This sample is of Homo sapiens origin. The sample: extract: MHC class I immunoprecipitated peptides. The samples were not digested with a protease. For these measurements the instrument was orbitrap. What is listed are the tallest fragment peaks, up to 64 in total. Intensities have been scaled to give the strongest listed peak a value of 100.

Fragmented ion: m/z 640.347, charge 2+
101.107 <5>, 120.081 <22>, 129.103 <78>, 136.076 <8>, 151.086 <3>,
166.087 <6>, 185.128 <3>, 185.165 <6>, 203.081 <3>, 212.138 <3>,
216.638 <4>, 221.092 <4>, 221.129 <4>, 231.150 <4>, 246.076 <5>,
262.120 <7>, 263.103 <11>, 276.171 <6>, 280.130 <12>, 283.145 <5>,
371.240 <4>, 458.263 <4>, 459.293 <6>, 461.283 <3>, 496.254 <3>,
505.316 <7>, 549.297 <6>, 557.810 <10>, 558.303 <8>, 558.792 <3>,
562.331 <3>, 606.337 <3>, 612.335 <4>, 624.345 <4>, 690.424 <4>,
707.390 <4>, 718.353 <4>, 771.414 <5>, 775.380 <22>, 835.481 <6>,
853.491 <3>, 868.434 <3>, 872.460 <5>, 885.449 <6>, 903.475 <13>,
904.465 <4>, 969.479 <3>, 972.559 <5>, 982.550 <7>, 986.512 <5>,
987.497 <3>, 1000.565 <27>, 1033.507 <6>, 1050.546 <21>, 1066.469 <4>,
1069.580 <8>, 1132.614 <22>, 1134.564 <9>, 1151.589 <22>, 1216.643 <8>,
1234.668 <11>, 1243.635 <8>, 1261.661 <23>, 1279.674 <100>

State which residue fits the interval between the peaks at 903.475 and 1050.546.
Gap: 147.071 | Match: phenylalanine (F) | Residue mass: 147.068

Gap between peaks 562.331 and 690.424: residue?
Difference 128.093, in line with lysine (K) (residue mass 128.095).

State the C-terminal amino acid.
That is phenylalanine (F).

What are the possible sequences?
KTFKGKYFNF
Posterior probability: 99%
Lower-ranked matches: -

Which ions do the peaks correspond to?
166.087  y1
280.130  y2
718.353  y5
775.380  y6
903.475  y7
1050.546  y8
1151.589  y9
505.316  b4
562.331  b5
690.424  b6
853.491  b7
1000.565  b8
557.810  b9++
262.120  y2-H2O
263.103  y2-NH3
1033.507  y8-NH3
1134.564  y9-NH3
212.138  b2-H2O
835.481  b7-H2O
982.550  b8-H2O
549.297  b9-NH3++
101.107  a1
496.254  int. GKYF
120.081  immonium F
136.076  immonium Y

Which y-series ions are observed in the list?
y1, y2, y5, y6, y7, y8 and y9.